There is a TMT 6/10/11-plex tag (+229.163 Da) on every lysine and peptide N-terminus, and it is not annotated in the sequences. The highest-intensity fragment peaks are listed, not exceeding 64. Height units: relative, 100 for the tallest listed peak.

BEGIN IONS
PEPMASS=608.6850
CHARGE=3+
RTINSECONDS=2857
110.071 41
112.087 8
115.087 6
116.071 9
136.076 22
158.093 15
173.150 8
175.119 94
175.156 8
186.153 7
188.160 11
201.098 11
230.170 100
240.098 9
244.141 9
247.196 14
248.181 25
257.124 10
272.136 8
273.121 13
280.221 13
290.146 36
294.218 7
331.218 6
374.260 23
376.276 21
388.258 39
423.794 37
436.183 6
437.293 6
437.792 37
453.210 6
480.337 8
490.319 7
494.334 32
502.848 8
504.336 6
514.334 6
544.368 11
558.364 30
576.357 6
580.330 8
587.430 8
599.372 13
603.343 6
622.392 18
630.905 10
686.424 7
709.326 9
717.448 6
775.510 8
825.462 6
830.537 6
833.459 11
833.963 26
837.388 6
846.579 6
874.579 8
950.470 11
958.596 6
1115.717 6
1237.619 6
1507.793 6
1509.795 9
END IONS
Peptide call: KSTVLQQQYN[Deamidated]R
Match confidence: 99%
Competing matches: none close
PTMs: deamidation on N10; Mass error: +1.4 ppm; Matched intensity: 57%; Bond coverage: 9 of 10; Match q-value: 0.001; Protein: Talin-1 (TLN1, Q9Y490); Residues: 428-438; Organism: Homo sapiens; Precursor neutral mass: 1823.033 Da; Order taken from the database: S2-T3
Assignments: {"y1": 175.119, "y2": 290.146, "y3": 453.210, "y5": 709.326, "y6": 837.388, "y7": 950.470, "y10": 1237.619, "b1": 587.430, "b1^2": 294.218, "b3": 775.510, "b3^2": 388.258, "b4": 874.579, "b4^2": 437.792, "b5^2": 494.334, "b6": 1115.717, "b6^2": 558.364, "b7^2": 622.392, "b8^2": 686.424, "b10^2": 825.462, "y1-NH3": 158.093, "y2-H2O": 272.136, "y2-NH3": 273.121, "y3-NH3": 436.183, "a4": 846.579, "internal-QQ": 257.124, "Imm-R-NH3": 112.087, "Imm-Y": 136.076, "whole tag": 230.170}

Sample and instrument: Organism(s): Homo sapiens. Sample conditions: strain: HUDEP2; material: cells; mixed conditions: wild type and HBB knockout. Proteins were cut into peptides with trypsin. The fragmentation method was HCD, and the measurements were made on LTQ Orbitrap.